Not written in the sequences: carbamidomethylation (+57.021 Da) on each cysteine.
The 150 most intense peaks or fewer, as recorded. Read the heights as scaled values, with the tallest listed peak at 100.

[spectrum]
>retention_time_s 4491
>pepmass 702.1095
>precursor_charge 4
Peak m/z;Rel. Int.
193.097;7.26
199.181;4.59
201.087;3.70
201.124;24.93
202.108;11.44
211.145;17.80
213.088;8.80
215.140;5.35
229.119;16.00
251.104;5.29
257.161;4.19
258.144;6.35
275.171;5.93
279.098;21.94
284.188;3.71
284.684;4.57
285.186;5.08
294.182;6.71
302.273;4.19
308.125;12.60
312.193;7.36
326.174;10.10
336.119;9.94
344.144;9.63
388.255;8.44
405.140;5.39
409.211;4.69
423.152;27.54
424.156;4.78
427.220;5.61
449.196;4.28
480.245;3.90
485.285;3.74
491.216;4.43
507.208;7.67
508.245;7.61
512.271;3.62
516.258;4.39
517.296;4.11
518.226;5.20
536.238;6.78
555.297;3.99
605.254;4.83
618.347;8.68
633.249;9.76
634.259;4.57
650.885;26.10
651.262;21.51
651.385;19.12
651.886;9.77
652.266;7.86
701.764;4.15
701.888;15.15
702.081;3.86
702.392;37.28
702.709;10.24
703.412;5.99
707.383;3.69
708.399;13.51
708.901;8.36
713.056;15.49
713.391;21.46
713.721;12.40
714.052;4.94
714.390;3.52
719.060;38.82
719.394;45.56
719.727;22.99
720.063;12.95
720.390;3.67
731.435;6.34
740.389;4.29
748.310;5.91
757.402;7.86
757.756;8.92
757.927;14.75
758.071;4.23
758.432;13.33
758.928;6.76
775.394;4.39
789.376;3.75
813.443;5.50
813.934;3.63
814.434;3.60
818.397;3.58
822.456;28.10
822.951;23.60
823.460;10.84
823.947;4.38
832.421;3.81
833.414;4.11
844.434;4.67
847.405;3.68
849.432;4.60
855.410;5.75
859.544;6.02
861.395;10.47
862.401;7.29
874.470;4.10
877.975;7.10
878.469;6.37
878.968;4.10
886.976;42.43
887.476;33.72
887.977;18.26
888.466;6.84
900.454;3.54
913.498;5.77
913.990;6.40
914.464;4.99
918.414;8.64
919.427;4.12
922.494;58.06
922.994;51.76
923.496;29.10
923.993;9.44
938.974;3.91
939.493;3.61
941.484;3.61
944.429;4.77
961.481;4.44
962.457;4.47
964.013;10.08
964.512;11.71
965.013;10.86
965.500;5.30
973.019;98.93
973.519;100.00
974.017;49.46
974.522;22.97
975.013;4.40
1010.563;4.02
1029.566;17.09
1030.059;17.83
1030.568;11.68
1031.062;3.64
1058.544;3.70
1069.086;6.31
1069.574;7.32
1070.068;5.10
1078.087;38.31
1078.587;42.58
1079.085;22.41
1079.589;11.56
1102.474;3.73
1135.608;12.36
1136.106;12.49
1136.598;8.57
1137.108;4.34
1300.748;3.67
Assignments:
y17++ iso1 973.52
y17++ 973.02
y16++ 922.49
y16++ iso1 922.99
y17++ iso2 974.02
y19+++ iso1 719.39
y19++ iso1 1078.59
y15++ 886.98
y19+++ 719.06
y19++ 1078.09
y15++ iso1 887.48
y16++ iso2 923.50
y14++ 822.46
b4+ 423.15
y11++ 650.89
internal DL-CO 201.12
y14++ iso1 822.95
y19+++ iso2 719.73
y17++ iso3 974.52
y19++ iso2 1079.09
internal YD 279.10
b6+ 651.26
y11++ iso1 651.39
y15++ iso2 887.98
y18++ iso1 1030.06
internal PL 211.15
y18++ 1029.57
internal DL 229.12
y13++ 757.93
y12++ 708.40
y13++ iso1 758.43
y19+++ iso3 720.06
b3+ 308.13
y20++ iso1 1136.11
y20++ 1135.61
y17-H2O++ iso1 964.51
y18++ iso2 1030.57
y19++ iso3 1079.59
y17-H2O++ iso2 965.01
y14++ iso2 823.46
b8+ 861.40
internal LDP 326.17
y17-H2O++ 964.01
internal GYD 336.12
y11++ iso2 651.89
b6-H2O+ 633.25
internal DLD 344.14
y16++ iso3 923.99
internal DP 213.09
y5+ 618.35
y20++ iso2 1136.60
y3+ 388.26
y12++ iso1 708.90
y20+++ 757.40
b6+ iso1 652.27
internal YDLD 507.21
a5+ 508.25
internal PLT 312.19
y19-NH3++ 1069.57
b8+ iso1 862.40
y15-H2O++ 877.98
b5+ 536.24
y13++ iso2 758.93
internal PLT-H2O 294.18
y15-H2O++ iso1 878.47
y2-NH3+ 258.14
y6+ 731.44
y19-H2O++ 1069.09
y7+ 859.54
y2+ 275.17
b7+ 748.31
y16-H2O++ 913.50
internal DPLT 427.22
y14-H2O++ 813.44
b4-H2O+ 405.14
internal LT 215.14
internal YD-CO 251.10
b5-H2O+ 518.23
y19-NH3++ iso1 1070.07
b4+ iso1 424.16
b9-H2O+ 944.43
b23+++ 844.43
b9+ 962.46
y20++ iso3 1137.11
y2-H2O+ 257.16
y4+ 517.30
y15-H2O++ iso2 878.97
internal AE 201.09
y11+ 1300.75
y18++ iso3 1031.06
y14-NH3++ 813.93
internal PLTAE 512.27
y14-NH3++ iso1 814.43
Proposed sequence: SGYDLDPLTAEEVDARVDKLTELQK - firm
PTMs: none; Precursor mass error: +0.3 ppm; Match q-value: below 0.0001; Taxon: Ectocarpus siliculosus; Measured neutral mass: 2804.409 Da

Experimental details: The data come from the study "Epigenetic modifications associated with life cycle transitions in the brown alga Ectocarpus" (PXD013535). The biological material was derived from Ectocarpus siliculosus. The study surveys histone post-translational modifications in the brown alga Ectocarpus by mass spectrometry of gel-purified histones. It combines this census with ChIP-seq and RNA-seq of sporophyte and gametophyte generations to relate histone marks to generation-biased gene expression. The deposited runs are identification runs. Sample conditions: strain: Ec32; material: histones from isolated nuclei; extract: acid-extracted histones, SDS-PAGE gel band, protease digest. Proteins were cut into peptides with trypsin. Spectra were recorded on Q Exactive HF-X using HCD fragmentation.